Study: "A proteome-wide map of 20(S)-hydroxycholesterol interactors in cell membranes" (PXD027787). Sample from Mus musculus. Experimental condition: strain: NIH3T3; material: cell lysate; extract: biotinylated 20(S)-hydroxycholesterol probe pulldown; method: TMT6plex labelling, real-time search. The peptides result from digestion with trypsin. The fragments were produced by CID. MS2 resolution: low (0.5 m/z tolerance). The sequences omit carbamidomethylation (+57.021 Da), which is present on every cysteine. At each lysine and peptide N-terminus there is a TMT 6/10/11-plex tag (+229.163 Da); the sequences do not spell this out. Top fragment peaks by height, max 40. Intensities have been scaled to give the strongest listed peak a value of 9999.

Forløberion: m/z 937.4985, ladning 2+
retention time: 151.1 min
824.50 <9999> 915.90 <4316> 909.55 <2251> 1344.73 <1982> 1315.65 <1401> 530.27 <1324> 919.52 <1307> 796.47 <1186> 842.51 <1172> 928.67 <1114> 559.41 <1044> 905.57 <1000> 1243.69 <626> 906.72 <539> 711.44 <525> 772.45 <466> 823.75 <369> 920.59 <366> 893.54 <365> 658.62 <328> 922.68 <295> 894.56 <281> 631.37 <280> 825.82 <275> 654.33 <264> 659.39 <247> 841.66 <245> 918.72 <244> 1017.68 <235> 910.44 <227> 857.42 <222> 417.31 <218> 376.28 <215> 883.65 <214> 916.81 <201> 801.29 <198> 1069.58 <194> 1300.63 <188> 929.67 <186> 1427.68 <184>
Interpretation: GQDTPEVLMDIGLTR
Confidence: good, 90%
Close rivals: -
PTMs: only the fixed ones
Precursor mass error: +0.3 ppm
Protein's organism: Mus musculus
Residues the ladder does not order: G1-D3, P5-E6, V7-L8, M9-D10, I11-R15
Marked peaks:
y5+: 559.41
y9+: 1017.68
y11+: 1243.69
y12+: 1344.73
b3+: 530.27
b4+: 631.37
b6+: 857.42
b8+: 1069.58
b10+: 1315.65
b5-NH3+: 711.44
precursor-H2O++: 928.67